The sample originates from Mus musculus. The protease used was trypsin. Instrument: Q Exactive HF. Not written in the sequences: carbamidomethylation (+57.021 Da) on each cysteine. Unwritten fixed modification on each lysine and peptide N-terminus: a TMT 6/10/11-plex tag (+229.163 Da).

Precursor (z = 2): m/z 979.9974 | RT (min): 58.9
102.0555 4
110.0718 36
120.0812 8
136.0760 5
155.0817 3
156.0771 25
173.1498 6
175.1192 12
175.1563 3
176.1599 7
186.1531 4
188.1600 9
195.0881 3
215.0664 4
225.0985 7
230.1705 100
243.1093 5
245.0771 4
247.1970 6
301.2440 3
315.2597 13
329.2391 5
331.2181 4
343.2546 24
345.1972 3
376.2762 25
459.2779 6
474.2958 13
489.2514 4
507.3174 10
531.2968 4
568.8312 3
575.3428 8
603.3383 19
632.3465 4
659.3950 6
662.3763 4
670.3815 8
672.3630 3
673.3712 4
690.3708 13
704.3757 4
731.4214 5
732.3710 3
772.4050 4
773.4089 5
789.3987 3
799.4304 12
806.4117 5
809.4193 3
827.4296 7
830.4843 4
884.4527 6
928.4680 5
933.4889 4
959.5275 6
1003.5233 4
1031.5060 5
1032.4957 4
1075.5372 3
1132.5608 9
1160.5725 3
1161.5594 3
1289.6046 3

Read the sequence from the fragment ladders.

The precursor at m/z 979.9974, charge 2+, has a neutral mass of 1957.980 Da.

Starting from water plus a proton (19.018), the y series reads from the C-terminus:
y1 376.2762: +357.2584 = K(+229.16)
y2 507.3174: +131.0412 = M
y3 670.3815: +163.0641 = Y
y4 799.4304: +129.0489 = E
y5 928.4680: +129.0376 = E
y6 1075.5372: +147.0692 = F
y7 1132.5608: +57.0236 = G
The whole peptide (MH+) lies 826.43 above the last y ion, matching a gap of unknown composition

Take a proton (1.007) as the start and read the b series from the N-terminus:
b1 343.2546: +342.2473 = L/I with the terminal +229.16
b2 474.2958: +131.0412 = M
b3 603.3383: +129.0425 = E
b4 690.3708: +87.0325 = S
b5 827.4296: +137.0588 = H
b6 884.4527: +57.0231 = G
b8 1160.5725: +276.1198 = a gap that may be E + F (this step gives no order)
b9 1289.6046: +129.0321 = E
The gap from the last b ion to the whole peptide (MH+, less water) is 651.37, which corresponds to a gap of unknown composition

With a calculated mass of 1957.968 Da, LMESHGFEEYMK is the matched peptide. The ladders do not distinguish L from I.

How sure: 99%
Interpreted peaks:
376.2762	y(1)
507.3174	y(2)
670.3815	y(3)
799.4304	y(4)
928.4680	y(5)
1075.5372	y(6)
1132.5608	y(7)
343.2546	b(1)
474.2958	b(2)
603.3383	b(3)
690.3708	b(4)
827.4296	b(5)
884.4527	b(6)
1160.5725	b(8)
1289.6046	b(9)
672.3630	b(4)-H2O
809.4193	b(5)-H2O
315.2597	a(1)
575.3428	a(3)
662.3763	a(4)
195.0881	internal HG
225.0985	internal SH
102.0555	imm E
110.0718	imm H
120.0812	imm F
136.0760	imm Y
230.1705	cleaved tag